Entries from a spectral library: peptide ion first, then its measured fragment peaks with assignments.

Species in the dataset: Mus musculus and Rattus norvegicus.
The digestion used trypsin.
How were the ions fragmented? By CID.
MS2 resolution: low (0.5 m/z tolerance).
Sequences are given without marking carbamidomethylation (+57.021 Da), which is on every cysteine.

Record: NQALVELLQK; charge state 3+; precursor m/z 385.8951
(130.03 8%)
(147.17 13%) (y1)
(225.11 5%) (b2-H2O)
(229.11 6%)
(242.15 13%)
(243.20 5%) (b2)
(251.15 25%) (y4(2+))
(258.14 10%) (y2-NH3)
(263.67 12%) (b5(2+))
(270.32 6%)
(275.19 14%) (y2)
(298.24 5%)
(306.72 26%) (y5-H2O(2+))
(314.10 10%) (b3)
(315.77 12%) (y5(2+))
(328.20 29%) (b6(2+))
(338.39 4%)
(353.33 9%)
(354.69 6%)
(357.42 15%)
(388.32 9%) (y3)
(427.29 76%) (b4)
(430.27 6%)
(431.27 5%)
(441.42 20%) (b8(2+))
(442.31 6%)
(451.26 6%)
(457.36 5%) (y8(2+))
(476.14 10%)
(484.43 8%) (y4-NH3)
(492.32 7%)
(501.36 100%) (y4)
(509.31 10%) (b5-NH3)
(526.33 67%) (b5)
(612.46 26%) (y5-H2O)
(630.48 40%) (y5)
(638.37 6%) (b6-NH3)
(655.41 56%) (b6)
(656.43 6%) (b6 iso1)
(768.56 11%) (b7)
Confidence: almost certain, 99%

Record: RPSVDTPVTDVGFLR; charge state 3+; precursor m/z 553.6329
(233.15 21%)
(402.33 20%)
(404.36 19%) (y7(2+))
(412.98 21%)
(454.05 28%) (y8(2+))
(477.36 21%) (b9(2+))
(489.31 52%)
(492.36 100%) (y4)
(493.44 22%) (y4 iso1)
(502.47 41%) (y9(2+))
(516.90 45%)
(518.28 28%)
(522.61 22%)
(523.47 20%)
(525.61 49%)
(526.58 58%)
(529.41 22%)
(575.39 24%) (b11-H2O(2+))
(584.41 59%) (b11(2+))
(588.24 28%)
(591.49 46%) (y5)
(612.76 25%) (b12(2+))
(614.39 21%)
(622.57 50%)
(628.77 19%)
(637.54 21%)
(638.28 24%)
(645.20 19%)
(651.34 31%)
(656.32 55%) (b6)
(662.71 20%)
(667.21 20%)
(673.69 23%)
(685.32 19%)
(688.83 21%)
(706.49 30%) (y6)
(779.50 20%)
(807.53 38%) (y7)
(846.50 86%)
(852.54 29%) (b8)
Confidence: almost certain, 99%